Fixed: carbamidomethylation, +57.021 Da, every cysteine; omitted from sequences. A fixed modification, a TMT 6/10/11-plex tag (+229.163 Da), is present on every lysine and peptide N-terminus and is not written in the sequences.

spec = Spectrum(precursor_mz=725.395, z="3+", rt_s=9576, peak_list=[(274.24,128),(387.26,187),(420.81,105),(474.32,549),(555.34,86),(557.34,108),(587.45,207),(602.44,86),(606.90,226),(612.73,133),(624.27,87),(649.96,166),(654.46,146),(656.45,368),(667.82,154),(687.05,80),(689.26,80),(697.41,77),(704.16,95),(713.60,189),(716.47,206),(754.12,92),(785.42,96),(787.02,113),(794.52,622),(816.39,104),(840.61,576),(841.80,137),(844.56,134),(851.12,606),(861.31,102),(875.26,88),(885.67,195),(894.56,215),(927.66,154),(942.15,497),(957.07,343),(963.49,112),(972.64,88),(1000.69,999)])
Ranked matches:
1. VEVVALSDCQQELSLVR (confidence 0.99)
Formula: C90[13C]4H161N24[15N]O31S
Calculated mass: 2173.1616 Da
Explained intensity: 72%
Bonds covered: 12 of 16
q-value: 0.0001
Protein: AP-4 complex accessory subunit Tepsin (TEPSIN, Q96N21)
Location: 235-251
Residues the ladder does not order: V1-V3, A5-L6, D8-C9
Peak assignments: b16^2+ (1000.69), b12^2+ (794.52), b13^2+ (851.12), b6 (840.61), y4 (474.32), b15-H2O^2+ (942.15), b4 (656.45), b14^2+ (894.56), y5 (587.45), y6 (716.47), b14-H2O^2+ (885.67), y3 (387.26), b7 (927.66), y11^2+ (667.82), b6 13C (841.80), y7 (844.56), y2 (274.24), b3 (557.34), b12-H2O^2+ (785.42), y8 (972.64), y10^2+ (624.27)

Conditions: Derived from Homo sapiens. Sample details: run type: fraction series; strain: Jurkat; material: cells; health: T-cell acute lymphoblastic leukemia cell line; time: 4 hours; tmt channels: vehicle (DMSO) x3, ALV1 1 µM, ALV2 1 µM; fraction: 8. Protein cleavage by trypsin. Spectra from Orbitrap Fusion Lumos, fragmentation method CID. MS2 resolution: low (0.5 m/z tolerance).